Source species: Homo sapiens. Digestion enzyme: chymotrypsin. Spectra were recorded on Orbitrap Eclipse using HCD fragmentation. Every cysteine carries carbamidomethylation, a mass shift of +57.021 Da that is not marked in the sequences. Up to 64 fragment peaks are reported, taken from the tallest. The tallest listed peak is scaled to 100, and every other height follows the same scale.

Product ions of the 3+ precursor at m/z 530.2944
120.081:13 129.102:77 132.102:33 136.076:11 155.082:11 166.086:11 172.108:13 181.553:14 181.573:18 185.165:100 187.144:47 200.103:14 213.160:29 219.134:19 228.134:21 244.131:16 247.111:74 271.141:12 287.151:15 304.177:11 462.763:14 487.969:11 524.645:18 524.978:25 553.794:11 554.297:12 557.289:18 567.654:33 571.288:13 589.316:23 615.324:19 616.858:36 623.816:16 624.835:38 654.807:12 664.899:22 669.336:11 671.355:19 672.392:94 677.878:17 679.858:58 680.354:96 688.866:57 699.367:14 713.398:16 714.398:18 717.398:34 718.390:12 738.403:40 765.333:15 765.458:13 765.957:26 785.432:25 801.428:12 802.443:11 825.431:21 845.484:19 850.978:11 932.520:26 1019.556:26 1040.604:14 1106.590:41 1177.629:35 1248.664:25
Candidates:
1) IVQAASSSKERGGVSL 99%
Modified residues: none; Calculated mass: 1587.8580 Da; Intensity explained: 47%; Cleavages seen: 11 of 15; Protein match: Histone H1.1 (H1-1, Q02539); Organism: Homo sapiens; Measured neutral mass: 1587.861 Da
Peaks accounted for:
| m/z | ion |
|---|---|
| 185.165 | a2 |
| 680.354 | y14-17^2 |
| 679.858 | y14-18^2 |
| 688.866 | y14^2 |
| 1106.590 | y11 |
| 738.403 | y15^2 |
| 624.835 | y13^2 |
| 1177.629 | y12 |
| 717.398 | y7 |
| 132.102 | y1 |
| 213.160 | b2 |
| 932.520 | y9 |
| 1019.556 | y10 |
| 1248.664 | y13 |
| 589.316 | y12^2 |
| 228.134 | int. VQ |
| 219.134 | y2 |
| 845.484 | y8 |
| 244.131 | int. GVS |
| 200.103 | int. QA |
| 172.108 | int. QA-28 |
| 554.297 | y11^2 M+1 |
| 271.141 | int. QAA |
| 553.794 | y11^2 |